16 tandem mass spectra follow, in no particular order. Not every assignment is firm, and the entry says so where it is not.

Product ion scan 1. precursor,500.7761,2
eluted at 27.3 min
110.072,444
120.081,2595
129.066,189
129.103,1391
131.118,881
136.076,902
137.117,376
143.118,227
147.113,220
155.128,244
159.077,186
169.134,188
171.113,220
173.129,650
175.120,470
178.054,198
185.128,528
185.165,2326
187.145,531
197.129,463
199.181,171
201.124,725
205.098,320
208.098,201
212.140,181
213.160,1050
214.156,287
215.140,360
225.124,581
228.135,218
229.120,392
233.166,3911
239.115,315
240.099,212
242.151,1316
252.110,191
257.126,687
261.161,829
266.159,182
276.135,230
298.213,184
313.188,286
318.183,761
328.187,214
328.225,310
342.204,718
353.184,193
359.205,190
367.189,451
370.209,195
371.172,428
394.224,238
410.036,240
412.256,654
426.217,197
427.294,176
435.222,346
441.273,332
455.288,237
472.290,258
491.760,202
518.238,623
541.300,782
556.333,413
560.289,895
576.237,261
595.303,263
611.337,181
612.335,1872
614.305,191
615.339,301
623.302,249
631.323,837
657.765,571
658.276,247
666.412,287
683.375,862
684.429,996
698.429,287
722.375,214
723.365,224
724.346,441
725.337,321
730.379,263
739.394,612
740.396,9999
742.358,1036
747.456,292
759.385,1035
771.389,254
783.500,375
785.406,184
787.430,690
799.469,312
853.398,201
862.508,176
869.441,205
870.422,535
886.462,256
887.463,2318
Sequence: LFGAAEVQR(+10.01) (confidence 99%)
Chemical formula: C38[13C]6H71N9[15N]4O13
Assignments:
y1: 185.128
y2: 313.188
y3: 412.256
y4: 541.300
y5: 612.335
y6: 683.375
y7: 740.396
y8: 887.463
b2: 261.161
b3: 318.183
y7-NH3: 723.365
a2: 233.166
int. GA: 129.066
int. EV-CO: 201.124
int. FG: 205.098
int. VQ: 228.135
int. EV: 229.120
int. FGA: 276.135
Imm-F: 120.081

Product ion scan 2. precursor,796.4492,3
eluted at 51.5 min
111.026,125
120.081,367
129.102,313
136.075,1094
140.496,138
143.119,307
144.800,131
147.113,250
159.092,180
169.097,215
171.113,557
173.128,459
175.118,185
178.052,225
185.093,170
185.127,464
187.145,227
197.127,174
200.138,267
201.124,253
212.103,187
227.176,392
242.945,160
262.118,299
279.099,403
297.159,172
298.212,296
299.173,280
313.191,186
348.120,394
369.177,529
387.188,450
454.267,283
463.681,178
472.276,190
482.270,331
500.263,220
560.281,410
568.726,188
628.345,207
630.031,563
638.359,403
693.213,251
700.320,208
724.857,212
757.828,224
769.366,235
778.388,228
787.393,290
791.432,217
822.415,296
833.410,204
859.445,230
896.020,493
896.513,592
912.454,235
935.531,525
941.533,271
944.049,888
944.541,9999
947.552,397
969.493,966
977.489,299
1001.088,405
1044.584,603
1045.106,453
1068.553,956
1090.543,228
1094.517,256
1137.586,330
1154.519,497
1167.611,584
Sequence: GLESLPPLR(+10.01)PQQNPVLPVAGER(+10.01) (confidence 90%)
Chemical formula: C93[13C]12H175N23[15N]8O31
Assignments:
y1: 185.127
y6: 638.359
y9: 947.552
y16++: 896.020
y17++: 944.541
y18++: 1001.088
y19++: 1044.584
b2: 171.113
b4: 387.188
b5: 500.263
y17-H2O++: 935.531
b4-H2O: 369.177
b5-H2O: 482.270
a2: 143.119
a5: 472.276
int. SL-CO: 173.128
int. PV: 197.127
int. SL: 201.124
int. NP: 212.103

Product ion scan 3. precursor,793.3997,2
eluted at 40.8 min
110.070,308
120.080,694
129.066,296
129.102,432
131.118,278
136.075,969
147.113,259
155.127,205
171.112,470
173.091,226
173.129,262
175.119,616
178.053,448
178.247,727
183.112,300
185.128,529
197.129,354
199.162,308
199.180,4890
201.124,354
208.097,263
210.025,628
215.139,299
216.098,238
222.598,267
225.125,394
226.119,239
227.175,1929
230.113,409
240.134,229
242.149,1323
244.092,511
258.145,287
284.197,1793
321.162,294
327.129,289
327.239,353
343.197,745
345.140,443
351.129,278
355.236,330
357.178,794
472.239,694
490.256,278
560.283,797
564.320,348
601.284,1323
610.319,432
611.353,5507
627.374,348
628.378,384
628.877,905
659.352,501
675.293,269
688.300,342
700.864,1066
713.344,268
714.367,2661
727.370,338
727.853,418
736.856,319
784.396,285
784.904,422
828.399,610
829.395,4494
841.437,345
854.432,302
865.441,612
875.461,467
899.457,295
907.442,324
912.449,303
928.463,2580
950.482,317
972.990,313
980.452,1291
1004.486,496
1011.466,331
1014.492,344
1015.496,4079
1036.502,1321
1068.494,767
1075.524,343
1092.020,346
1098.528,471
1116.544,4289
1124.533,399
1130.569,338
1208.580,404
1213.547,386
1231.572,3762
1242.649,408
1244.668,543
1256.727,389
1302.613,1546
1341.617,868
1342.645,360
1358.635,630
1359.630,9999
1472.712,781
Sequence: ILGADTSVDLEETGR(+10.01) (confidence 99%)
Chemical formula: C59[13C]6H110N14[15N]4O27
Assignments:
y1: 185.128
y2: 242.149
y3: 343.197
y4: 472.239
y5: 601.284
y6: 714.367
y7: 829.395
y8: 928.463
y9: 1015.496
y10: 1116.544
y11: 1231.572
y12: 1302.613
y13: 1359.630
y14: 1472.712
y14++: 736.856
b2: 227.175
b3: 284.197
b4: 355.236
y2-NH3: 225.125
y10-H2O: 1098.528
y13-H2O: 1341.617
y14-H2O++: 727.853
b9-H2O: 854.432
a2: 199.180
a4: 327.239
precursor-H2O++: 784.396
int. GA: 129.066
int. LG: 171.112
int. GAD: 244.092
int. GADT: 345.140
int. LGAD: 357.178
precursor-H2O++ isotope: 784.904

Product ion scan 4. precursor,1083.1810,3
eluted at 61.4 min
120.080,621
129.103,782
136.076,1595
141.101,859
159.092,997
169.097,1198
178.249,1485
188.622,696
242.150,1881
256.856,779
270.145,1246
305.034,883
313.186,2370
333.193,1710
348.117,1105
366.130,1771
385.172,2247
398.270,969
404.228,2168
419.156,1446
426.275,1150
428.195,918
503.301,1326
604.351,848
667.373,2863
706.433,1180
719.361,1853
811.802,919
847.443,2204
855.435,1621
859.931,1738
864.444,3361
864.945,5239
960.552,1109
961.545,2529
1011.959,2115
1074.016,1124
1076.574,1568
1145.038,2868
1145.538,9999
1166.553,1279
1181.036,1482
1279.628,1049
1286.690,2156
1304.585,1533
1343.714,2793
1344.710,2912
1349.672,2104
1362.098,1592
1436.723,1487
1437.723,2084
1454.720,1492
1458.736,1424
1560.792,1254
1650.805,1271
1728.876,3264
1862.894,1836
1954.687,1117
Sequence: ALGALVDSC(+57.02)APGLC(+57.02)PDWDSWDASK(+8.01)PVTNAR(+10.01) (confidence 90%)
Chemical formula: C127[13C]12H213N33[15N]6O46S2
Assignments:
y6: 667.373
y9: 961.545
y10: 1076.574
y12: 1349.672
y14: 1650.805
y16: 1862.894
y17++: 1011.959
y20++: 1145.538
y21++: 1181.036
y23++: 1304.585
y24++: 1362.098
b3: 242.150
b4: 313.186
b5: 426.275
int. PGLC(+57.02): 428.195
Imm-W: 159.092

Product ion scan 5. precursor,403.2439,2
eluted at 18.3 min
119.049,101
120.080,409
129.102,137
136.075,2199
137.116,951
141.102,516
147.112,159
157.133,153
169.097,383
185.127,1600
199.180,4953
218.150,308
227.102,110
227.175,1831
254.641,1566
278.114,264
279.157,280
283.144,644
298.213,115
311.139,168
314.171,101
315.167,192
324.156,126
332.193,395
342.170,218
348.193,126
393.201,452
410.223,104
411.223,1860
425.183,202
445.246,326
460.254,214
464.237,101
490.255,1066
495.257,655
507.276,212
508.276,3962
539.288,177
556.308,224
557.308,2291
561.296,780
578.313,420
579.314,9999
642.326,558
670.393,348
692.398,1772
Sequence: IIAPPER(+10.01) (confidence 99%)
Chemical formula: C30[13C]6H62N6[15N]4O10
Assignments:
y1: 185.127
y2: 314.171
y3: 411.223
y4: 508.276
y4++: 254.641
y5: 579.314
y6: 692.398
b2: 227.175
b3: 298.213
a2: 199.180
int. AP-CO: 141.102
int. AP: 169.097
int. PE: 227.102
int. PPE: 324.156

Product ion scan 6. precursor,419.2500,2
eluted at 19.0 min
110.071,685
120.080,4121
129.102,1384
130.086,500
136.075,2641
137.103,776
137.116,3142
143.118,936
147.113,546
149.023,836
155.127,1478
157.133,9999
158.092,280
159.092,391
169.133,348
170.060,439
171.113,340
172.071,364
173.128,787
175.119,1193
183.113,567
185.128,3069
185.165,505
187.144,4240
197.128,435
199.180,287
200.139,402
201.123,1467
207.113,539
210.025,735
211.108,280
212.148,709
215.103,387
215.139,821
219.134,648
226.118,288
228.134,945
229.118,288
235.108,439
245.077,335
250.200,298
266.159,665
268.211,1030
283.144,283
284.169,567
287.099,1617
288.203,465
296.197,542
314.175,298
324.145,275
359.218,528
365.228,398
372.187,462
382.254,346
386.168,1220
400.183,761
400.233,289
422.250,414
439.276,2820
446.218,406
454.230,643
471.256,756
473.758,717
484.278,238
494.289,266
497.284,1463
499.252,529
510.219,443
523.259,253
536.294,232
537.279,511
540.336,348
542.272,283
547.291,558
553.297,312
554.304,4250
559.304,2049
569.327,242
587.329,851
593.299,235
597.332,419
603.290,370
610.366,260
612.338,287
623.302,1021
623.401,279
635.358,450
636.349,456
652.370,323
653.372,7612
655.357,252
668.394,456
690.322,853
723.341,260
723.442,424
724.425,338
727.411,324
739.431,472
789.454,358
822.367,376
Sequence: AIVDGNLK(+8.01) (confidence 99%)
Chemical formula: C30[13C]6H64N8[15N]2O12
Assignments:
y1: 155.127
y2: 268.211
y3: 382.254
y4: 439.276
y5: 554.304
y6: 653.372
b2: 185.128
y1-H2O: 137.116
y2-H2O: 250.200
y3-NH3: 365.228
y4-NH3: 422.250
y5-H2O: 536.294
y5-NH3: 537.279
y6-H2O: 635.358
y6-NH3: 636.349
a2: 157.133
int. DGN: 287.099
int. VDGN: 386.168
int. DGNL: 400.183

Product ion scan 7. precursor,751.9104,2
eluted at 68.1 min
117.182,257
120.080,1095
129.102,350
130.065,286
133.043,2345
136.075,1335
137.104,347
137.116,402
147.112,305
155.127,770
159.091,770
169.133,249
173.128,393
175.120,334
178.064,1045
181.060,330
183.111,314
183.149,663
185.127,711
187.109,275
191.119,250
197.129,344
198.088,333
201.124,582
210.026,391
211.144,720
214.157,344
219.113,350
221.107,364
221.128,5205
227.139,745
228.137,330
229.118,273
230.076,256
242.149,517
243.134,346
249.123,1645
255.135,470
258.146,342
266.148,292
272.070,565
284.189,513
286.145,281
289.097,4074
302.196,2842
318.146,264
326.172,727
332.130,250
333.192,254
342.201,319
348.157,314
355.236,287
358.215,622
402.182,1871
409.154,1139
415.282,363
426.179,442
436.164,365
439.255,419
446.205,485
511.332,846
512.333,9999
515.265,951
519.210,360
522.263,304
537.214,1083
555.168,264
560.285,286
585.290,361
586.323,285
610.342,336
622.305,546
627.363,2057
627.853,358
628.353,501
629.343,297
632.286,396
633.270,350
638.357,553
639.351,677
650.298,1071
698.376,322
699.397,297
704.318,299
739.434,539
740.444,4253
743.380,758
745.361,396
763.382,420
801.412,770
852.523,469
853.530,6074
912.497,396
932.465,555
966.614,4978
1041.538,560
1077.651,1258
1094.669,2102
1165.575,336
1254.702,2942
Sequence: TFC(+57.02)QLILDPIFK(+8.01) (confidence 99%)
Chemical formula: C65[13C]6H111N13[15N]2O18S
Assignments:
y1: 155.127
y2: 302.196
y3: 415.282
y4: 512.333
y5: 627.363
y6: 740.444
y7: 853.530
y8: 966.614
y9: 1094.669
y10: 1254.702
y10++: 627.853
b2: 249.123
b3: 409.154
b4: 537.214
b5: 650.298
b6: 763.382
y1-H2O: 137.116
y9-NH3: 1077.651
b5-H2O: 632.286
b5-NH3: 633.270
a2: 221.128
a5: 622.305
int. PI-CO: 183.149
int. LD-CO: 201.124
int. PI: 211.144
int. QL-CO: 214.157
int. LD: 229.118
int. QL: 242.149
int. C(+57.02)Q: 289.097
int. LDP: 326.172
int. ILD: 342.201
int. QLI: 355.236
int. PIF: 358.215
int. C(+57.02)QL: 402.182
int. FC(+57.02)Q: 436.164
int. ILDP: 439.255
int. C(+57.02)QLI: 515.265
Imm-F: 120.080
Imm-C(cam): 133.043
y10++ isotope: 628.353

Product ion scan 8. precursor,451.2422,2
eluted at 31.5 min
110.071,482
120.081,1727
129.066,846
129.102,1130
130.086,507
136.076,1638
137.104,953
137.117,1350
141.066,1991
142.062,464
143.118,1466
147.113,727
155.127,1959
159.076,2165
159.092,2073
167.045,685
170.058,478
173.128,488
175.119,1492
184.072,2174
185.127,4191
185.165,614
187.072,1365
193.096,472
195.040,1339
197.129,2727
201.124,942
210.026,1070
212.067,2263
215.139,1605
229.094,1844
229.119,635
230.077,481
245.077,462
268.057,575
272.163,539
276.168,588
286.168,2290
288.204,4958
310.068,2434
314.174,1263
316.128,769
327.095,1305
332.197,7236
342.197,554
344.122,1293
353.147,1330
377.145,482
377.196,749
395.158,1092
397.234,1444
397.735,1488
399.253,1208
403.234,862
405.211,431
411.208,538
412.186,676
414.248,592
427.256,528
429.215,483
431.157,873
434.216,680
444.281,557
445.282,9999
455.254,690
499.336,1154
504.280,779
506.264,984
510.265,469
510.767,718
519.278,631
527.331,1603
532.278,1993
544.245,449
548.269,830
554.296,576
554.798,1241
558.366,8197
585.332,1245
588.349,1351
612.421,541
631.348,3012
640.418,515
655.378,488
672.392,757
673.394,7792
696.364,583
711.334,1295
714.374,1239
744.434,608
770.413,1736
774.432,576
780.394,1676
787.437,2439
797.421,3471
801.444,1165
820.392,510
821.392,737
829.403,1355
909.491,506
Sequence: NNDLLFR(+10.01) (confidence 99%)
Chemical formula: C33[13C]6H62N8[15N]4O12
Assignments:
y1: 185.127
y2: 332.197
y3: 445.282
y4: 558.366
y5: 673.394
y6: 787.437
b2: 229.094
b3: 344.122
y5-H2O: 655.378
y6-NH3: 770.413
b2-NH3: 212.067
b3-NH3: 327.095
a3: 316.128
Imm-F: 120.081

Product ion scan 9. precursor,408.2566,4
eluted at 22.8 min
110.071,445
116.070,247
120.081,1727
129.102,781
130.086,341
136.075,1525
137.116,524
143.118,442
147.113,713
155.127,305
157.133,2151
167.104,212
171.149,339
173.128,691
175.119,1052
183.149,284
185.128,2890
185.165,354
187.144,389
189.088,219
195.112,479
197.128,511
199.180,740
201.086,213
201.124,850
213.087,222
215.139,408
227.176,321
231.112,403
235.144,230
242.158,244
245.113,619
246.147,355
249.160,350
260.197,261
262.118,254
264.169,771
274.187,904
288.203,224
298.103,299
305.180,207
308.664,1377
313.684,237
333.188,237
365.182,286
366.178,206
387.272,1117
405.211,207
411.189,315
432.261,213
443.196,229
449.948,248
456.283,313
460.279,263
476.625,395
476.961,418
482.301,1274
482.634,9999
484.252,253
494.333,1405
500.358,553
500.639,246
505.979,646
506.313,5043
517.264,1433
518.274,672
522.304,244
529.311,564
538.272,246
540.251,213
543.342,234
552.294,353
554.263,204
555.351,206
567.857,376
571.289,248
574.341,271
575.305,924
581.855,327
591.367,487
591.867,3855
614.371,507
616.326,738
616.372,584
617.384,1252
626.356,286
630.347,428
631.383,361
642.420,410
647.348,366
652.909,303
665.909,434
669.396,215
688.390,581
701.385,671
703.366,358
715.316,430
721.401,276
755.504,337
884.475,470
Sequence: IAPR(+10.01)PASGPIR(+10.01)PIVR(+10.01) (confidence 95%)
Chemical formula: C54[13C]18H126N12[15N]12O17
Assignments:
y4: 494.333
y6++: 387.272
y10++: 543.342
y11++: 591.867
y14+++: 506.313
b2: 185.128
b6: 616.372
b14+++: 482.634
y12-H2O++: 665.909
b3-H2O: 264.169
a2: 157.133
int. APR(+10.01)P: 432.261

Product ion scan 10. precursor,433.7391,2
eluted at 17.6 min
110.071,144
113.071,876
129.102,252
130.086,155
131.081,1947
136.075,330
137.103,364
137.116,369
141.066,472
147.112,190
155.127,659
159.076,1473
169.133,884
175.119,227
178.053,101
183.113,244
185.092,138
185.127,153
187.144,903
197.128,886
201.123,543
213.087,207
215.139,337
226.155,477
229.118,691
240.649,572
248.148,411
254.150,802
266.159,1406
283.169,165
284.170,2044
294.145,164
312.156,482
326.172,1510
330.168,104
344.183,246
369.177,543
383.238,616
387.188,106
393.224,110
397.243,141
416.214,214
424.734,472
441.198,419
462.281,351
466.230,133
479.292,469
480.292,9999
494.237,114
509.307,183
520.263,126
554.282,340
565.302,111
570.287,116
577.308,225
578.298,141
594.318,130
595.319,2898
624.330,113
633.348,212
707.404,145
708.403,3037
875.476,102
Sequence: GTLDPVEK(+8.01) (confidence 99%)
Chemical formula: C31[13C]6H63N7[15N]2O14
Assignments:
y1: 155.127
y2: 284.170
y3: 383.238
y4: 480.292
y4++: 240.649
y5: 595.319
y6: 708.403
b2: 159.076
b4: 387.188
y1-H2O: 137.116
y2-H2O: 266.159
y4-H2O: 462.281
y5-H2O: 577.308
y5-NH3: 578.298
b2-H2O: 141.066
b3-H2O: 254.150
b4-H2O: 369.177
b5-H2O: 466.230
b6-H2O: 565.302
a2: 131.081
precursor-H2O++: 424.734
int. PV-CO: 169.133
int. DP-CO: 185.092
int. TL-CO: 187.144
int. PV: 197.128
int. LD-CO: 201.123
int. DP: 213.087
int. TL: 215.139
int. LD: 229.118
int. DPV: 312.156
int. LDP: 326.172
int. TLD: 330.168
int. DPVE: 441.198

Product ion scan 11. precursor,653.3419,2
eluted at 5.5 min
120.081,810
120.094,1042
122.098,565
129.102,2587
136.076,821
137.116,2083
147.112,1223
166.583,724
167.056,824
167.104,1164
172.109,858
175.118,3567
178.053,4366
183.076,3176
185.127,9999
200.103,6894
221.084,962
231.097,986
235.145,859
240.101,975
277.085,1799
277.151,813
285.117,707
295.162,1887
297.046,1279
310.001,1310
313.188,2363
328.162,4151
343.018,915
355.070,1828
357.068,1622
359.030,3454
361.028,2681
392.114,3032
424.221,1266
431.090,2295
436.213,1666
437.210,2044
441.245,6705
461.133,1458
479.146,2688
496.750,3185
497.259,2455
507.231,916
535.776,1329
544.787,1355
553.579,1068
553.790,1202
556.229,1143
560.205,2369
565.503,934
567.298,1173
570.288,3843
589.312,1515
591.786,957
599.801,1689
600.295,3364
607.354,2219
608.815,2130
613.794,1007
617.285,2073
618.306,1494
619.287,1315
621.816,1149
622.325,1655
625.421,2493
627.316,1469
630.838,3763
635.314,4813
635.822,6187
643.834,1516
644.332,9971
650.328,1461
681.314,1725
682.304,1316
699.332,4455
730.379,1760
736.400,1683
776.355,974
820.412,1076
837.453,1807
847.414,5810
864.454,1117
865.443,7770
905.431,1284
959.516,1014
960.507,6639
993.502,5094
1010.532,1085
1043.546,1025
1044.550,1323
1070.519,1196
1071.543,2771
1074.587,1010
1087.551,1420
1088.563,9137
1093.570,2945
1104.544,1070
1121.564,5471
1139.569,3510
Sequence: AQQLR(+10.01)EEQQR(+10.01) (confidence 99%)
Chemical formula: C39[13C]12H88N12[15N]8O19
Assignments:
y1: 185.127
y2: 313.188
y4: 570.288
y5: 699.332
y8++: 553.790
b2: 200.103
b3: 328.162
b4: 441.245
b5: 607.354
b6: 736.400
b7: 865.443
b8: 993.502
b8++: 497.259
b9: 1121.564
y5-H2O: 681.314
y5-NH3: 682.304
y7-H2O: 960.507
y8-H2O: 1088.563
y8-H2O++: 544.787
y9-H2O++: 608.815
b2-NH3: 183.076
b4-NH3: 424.221
b9-NH3: 1104.544
a2: 172.109
a7: 837.453
a9: 1093.570
precursor-H2O++: 644.332

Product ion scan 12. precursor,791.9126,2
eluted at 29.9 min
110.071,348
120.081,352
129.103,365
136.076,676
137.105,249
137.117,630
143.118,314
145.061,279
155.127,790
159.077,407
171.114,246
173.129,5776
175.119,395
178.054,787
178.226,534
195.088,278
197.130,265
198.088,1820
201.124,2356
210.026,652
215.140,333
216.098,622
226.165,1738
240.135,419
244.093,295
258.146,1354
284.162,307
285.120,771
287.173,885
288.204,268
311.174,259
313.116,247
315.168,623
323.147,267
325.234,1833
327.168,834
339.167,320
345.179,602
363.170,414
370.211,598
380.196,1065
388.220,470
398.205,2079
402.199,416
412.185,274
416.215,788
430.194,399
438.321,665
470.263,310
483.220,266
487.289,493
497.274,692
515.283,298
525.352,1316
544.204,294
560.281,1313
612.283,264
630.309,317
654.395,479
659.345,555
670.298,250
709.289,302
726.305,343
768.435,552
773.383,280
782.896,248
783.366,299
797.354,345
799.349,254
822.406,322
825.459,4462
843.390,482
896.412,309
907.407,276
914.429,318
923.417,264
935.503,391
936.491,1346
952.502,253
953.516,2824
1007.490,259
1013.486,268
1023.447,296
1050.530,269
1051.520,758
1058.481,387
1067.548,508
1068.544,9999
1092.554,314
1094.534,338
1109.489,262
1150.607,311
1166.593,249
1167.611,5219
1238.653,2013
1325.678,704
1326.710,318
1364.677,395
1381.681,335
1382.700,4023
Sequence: SIGSAVDQGNESIVAK(+8.01) (confidence 99%)
Chemical formula: C59[13C]6H111N17[15N]2O26
Assignments:
y1: 155.127
y2: 226.165
y3: 325.234
y4: 438.321
y5: 525.352
y6: 654.395
y7: 768.435
y8: 825.459
y9: 953.516
y10: 1068.544
y11: 1167.611
y12: 1238.653
y13: 1325.678
y14: 1382.700
b2: 201.124
b3: 258.146
b4: 345.179
b5: 416.215
b6: 515.283
b7: 630.309
b11: 1058.481
y1-H2O: 137.117
y9-H2O: 935.503
y9-NH3: 936.491
y10-H2O: 1050.530
y10-NH3: 1051.520
b3-H2O: 240.135
b4-H2O: 327.168
b5-H2O: 398.205
b6-H2O: 497.274
a2: 173.129
a5: 388.220
a6: 487.289
int. IG-CO: 143.118
int. GS: 145.061
int. SA: 159.077
int. IG: 171.114
int. GSA-H2O: 198.088
int. GSA: 216.098
int. DQ: 244.093
int. GSAV: 315.168

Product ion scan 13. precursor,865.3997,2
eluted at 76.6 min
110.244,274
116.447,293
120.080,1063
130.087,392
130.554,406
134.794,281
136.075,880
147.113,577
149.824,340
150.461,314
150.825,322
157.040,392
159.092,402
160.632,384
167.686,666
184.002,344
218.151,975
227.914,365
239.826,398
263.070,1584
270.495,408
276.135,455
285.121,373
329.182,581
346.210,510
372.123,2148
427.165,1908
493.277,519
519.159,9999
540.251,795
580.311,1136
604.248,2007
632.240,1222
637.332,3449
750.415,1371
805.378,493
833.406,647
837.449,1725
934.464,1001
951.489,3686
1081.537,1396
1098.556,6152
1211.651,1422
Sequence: C(+39.99)LDM(+15.99)IFNSIGSFQAK (confidence 70%)
Assignments:
y1: 147.113
y2: 218.151
y3: 346.210
y4: 493.277
y5: 580.311
y6: 637.332
y7: 750.415
y8: 837.449
y9: 951.489
y10: 1098.556
y11: 1211.651
b3: 372.123
b4: 519.159
b5: 632.240
y1-NH3: 130.087
y3-NH3: 329.182
y9-NH3: 934.464
y10-NH3: 1081.537
a5: 604.248
precursor-CH4SO++: 833.406
int. DM(+15.99): 263.070
int. FQ: 276.135
Imm-F: 120.080

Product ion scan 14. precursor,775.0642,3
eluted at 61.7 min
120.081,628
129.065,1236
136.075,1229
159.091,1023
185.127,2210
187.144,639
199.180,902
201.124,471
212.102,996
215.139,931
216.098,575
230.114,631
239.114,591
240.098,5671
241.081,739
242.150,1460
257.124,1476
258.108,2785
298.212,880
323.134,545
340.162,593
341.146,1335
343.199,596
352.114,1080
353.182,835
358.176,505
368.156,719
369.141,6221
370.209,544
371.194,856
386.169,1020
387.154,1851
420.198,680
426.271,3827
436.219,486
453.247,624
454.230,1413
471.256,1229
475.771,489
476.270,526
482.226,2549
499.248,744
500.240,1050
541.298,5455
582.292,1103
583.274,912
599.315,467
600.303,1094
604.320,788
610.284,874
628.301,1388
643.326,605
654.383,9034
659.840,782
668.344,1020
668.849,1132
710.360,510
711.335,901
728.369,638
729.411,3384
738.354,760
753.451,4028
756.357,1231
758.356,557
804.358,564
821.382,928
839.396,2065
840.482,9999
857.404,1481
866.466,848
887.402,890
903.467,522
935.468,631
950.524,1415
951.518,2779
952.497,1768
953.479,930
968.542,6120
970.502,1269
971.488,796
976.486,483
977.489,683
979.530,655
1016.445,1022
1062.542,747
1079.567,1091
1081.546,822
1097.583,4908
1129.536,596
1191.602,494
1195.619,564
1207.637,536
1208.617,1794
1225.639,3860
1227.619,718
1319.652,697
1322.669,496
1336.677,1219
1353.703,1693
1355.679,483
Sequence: EQELQQTLQQEQSVLDQLR(+10.01) (confidence 99%)
Chemical formula: C90[13C]6H161N25[15N]4O37
Assignments:
y1: 185.127
y2: 298.212
y3: 426.271
y4: 541.298
y5: 654.383
y6: 753.451
y7: 840.482
y8: 968.542
y9: 1097.583
y10: 1225.639
y11: 1353.703
b2: 258.108
b3: 387.154
b4: 500.240
b5: 628.301
b6: 756.357
b7: 857.404
y8-H2O: 950.524
y8-NH3: 951.518
y8-H2O++: 475.771
y9-H2O: 1079.567
y10-H2O: 1207.637
y10-NH3: 1208.617
y10-H2O++: 604.320
y11-NH3: 1336.677
y11-H2O++: 668.344
y11-NH3++: 668.849
y15-H2O++: 903.467
b2-H2O: 240.098
b2-NH3: 241.081
b3-H2O: 369.141
b4-H2O: 482.226
b5-H2O: 610.284
b7-H2O: 839.396
a2: 230.114
a5: 600.303
int. TL-CO: 187.144
int. TL: 215.139
int. QS: 216.098
int. LQ: 242.150
int. QQ: 257.124
int. QTL: 343.199
int. QEL-H2O: 353.182
int. QQE-H2O: 368.156
int. LQQ: 370.209
int. QEL: 371.194
int. QQE: 386.169
int. LQQT: 471.256
int. QELQ: 499.248
y8-H2O++ isotope: 476.270

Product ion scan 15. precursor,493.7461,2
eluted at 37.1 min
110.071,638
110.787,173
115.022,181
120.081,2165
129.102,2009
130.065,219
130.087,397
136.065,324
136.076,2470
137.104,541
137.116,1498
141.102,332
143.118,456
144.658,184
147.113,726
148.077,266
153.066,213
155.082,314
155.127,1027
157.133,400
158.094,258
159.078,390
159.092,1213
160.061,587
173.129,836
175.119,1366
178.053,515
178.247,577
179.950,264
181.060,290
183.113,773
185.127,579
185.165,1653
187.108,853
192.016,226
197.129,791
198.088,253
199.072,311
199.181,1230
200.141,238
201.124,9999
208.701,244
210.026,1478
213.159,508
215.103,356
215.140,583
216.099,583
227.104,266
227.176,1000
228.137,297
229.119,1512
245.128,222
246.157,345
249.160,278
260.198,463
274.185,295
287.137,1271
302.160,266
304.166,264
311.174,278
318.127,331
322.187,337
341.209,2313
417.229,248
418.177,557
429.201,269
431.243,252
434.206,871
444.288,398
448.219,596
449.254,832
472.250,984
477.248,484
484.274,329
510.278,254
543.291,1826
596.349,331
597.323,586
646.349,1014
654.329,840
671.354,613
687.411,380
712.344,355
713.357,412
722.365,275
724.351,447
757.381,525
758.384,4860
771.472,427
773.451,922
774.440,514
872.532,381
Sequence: DLSQAMWK(+8.01) (confidence 99%)
Chemical formula: C37[13C]6H67N9[15N]2O13S
Assignments:
y1: 155.127
y2: 341.209
y3: 472.250
y4: 543.291
y5: 671.354
y6: 758.384
b2: 229.119
y1-H2O: 137.116
y5-NH3: 654.329
a2: 201.124
int. SQA: 287.137
int. SQAM: 418.177
Imm-W: 159.092

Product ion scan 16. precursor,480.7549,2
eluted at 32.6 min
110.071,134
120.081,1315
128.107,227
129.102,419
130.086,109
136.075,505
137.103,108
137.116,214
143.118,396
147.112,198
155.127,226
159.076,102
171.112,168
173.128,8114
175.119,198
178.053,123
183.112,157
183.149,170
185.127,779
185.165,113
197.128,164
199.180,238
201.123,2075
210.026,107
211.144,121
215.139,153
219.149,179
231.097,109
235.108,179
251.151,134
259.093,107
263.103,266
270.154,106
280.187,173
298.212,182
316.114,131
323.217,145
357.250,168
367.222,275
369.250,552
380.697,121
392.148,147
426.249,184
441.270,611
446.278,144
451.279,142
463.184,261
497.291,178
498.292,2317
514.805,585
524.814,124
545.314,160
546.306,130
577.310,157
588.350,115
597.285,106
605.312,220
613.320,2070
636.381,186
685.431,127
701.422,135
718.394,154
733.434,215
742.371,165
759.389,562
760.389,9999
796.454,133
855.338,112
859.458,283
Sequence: TVFDEAIR(+10.01) (confidence 99%)
Chemical formula: C36[13C]6H67N7[15N]4O14
Assignments:
y1: 185.127
y2: 298.212
y3: 369.250
y4: 498.292
y5: 613.320
y6: 760.389
y6++: 380.697
y7: 859.458
b2: 201.123
y6-H2O: 742.371
b2-H2O: 183.112
a2: 173.128
int. FD-CO: 235.108
int. FD: 263.103
int. DEA: 316.114
int. FDE: 392.148
int. FDEA: 463.184
Imm-F: 120.081

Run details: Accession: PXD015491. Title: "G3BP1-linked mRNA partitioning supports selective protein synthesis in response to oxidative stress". The sample material stems from Homo sapiens. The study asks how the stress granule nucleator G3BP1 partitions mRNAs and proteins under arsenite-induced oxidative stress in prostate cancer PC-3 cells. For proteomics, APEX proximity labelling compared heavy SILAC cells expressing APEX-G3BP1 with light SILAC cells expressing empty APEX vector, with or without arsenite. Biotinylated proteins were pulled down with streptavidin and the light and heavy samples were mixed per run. Conditions of this sample: strain: PC-3; material: cells; extract: streptavidin pull-down of APEX-biotinylated proteins; silac mix: light empty-vector APEX control and heavy APEX-G3BP1. enzyme=trypsin. The measurements used Orbitrap Fusion Lumos as the mass spectrometer and HCD for fragmentation.